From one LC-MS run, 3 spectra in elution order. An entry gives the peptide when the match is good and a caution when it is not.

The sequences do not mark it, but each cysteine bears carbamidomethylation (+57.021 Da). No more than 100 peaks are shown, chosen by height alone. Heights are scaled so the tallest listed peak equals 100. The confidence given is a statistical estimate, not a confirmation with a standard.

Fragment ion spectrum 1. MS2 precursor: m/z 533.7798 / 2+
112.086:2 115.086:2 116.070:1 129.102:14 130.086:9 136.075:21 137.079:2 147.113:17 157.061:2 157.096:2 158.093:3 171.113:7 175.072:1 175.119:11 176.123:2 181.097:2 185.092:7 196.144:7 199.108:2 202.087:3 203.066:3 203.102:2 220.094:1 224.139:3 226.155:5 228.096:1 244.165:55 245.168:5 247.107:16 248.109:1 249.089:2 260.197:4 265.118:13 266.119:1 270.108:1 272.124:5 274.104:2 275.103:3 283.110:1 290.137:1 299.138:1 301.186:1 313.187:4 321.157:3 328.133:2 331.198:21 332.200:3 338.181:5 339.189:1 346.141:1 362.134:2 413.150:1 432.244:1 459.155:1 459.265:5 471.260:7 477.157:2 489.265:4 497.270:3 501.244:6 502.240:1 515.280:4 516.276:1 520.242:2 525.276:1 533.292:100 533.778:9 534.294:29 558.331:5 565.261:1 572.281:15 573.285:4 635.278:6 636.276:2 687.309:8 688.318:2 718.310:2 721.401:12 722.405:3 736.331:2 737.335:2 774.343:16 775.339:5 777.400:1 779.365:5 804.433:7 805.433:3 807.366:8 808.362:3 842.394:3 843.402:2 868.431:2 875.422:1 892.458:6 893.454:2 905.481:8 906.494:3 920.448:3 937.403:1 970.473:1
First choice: RSFEDTALK
Chance of being right: 85%
Competing matches: something else, probability 15%
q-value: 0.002
Source protein: Large ribosomal subunit protein uL1 (rplA, Q1LI17)
Protein positions: 178-186
Protein's organism: Cupriavidus metallidurans
Peaks accounted for: 147.113 y1; 129.102 y1-H2O; 130.086 y1-NH3; 533.778 precursor++; 807.366 b7; 635.278 b5; 892.458 a8; 779.365 a7; 260.197 y2; 920.448 b8; 736.331 b6; 636.276 b5 isotope; 893.454 a8 isotope; 718.310 b6-H2O; 112.086 immonium R-NH3; 502.240 b4-H2O
Probable second peptide in the scan: EYSDAYYR [z=2] - 175.119 y1; 338.181 y2; 501.244 y3; 572.281 y4; 687.309 y5; 774.343 y6; 937.403 y7

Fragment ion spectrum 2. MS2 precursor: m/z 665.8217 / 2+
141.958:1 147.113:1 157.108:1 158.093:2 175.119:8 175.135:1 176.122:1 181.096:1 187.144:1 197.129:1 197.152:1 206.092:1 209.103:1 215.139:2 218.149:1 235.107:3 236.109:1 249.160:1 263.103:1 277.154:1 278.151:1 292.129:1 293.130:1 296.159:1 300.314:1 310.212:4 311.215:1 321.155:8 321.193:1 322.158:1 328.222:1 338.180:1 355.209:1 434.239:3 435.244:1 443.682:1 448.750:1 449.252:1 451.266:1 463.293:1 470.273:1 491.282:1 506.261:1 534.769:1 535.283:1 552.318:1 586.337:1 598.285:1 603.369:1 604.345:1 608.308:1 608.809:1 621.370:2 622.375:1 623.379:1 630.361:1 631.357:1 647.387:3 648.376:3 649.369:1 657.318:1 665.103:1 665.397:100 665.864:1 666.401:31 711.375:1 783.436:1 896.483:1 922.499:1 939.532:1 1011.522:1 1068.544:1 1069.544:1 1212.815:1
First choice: unknown

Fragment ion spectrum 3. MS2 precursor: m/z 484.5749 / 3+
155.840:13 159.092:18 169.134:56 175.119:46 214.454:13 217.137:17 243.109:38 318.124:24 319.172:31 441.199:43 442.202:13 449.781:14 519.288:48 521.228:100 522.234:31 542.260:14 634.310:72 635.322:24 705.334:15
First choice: NQLADYLLWCR
Chance of being right: 90%
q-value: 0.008
Source protein: Membrane-bound lytic murein transglycosylase B (mltB, Q1LQF8)
Protein positions: 229-239
Protein's organism: Cupriavidus metallidurans
Peaks accounted for: 521.228 y3; 634.310 y4; 175.119 y1; 243.109 b2; 522.234 y3 isotope; 318.124 y2-NH3; 159.092 immonium W; 542.260 b5

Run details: Origin (species): Cupriavidus metallidurans CH34. Ultrasonication, ultracentrifugation into soluble and membrane fractions, SP3 digestion with trypsin/Lys-C, C18 cleanup; 180 min nanoLC gradient, Orbitrap Exploris 480 with FAIMS, label-free. Recorded for this sample: medium: Tris-buffered mineral salt medium with sodium gluconate. Proteins were proteolysed with trypsin. MS instrument: Orbitrap Exploris 480 | fragmentation: HCD.